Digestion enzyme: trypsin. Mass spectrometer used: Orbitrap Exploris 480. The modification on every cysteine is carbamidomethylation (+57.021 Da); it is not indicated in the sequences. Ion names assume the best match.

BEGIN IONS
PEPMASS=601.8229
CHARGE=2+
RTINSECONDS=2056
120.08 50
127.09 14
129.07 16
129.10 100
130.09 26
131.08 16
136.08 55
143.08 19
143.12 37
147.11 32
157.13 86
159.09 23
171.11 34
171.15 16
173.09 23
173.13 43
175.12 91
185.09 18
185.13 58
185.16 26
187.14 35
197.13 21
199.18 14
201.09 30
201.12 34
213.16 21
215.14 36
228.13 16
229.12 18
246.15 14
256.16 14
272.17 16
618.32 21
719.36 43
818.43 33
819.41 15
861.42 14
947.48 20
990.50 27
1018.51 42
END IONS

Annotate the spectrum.
157.13 a2+
175.12 y1+
185.13 b2+
256.16 b3+
618.32 y6+
719.36 y7+
818.43 y8+
947.48 y9+
1018.51 y10+

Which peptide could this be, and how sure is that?
  AIAEVTADVTGR 99%

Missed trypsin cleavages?
It has none.

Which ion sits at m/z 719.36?
Assignment for m/z 719.36: y7+, i.e. the last 7 residues (TADVTGR), charge 1+.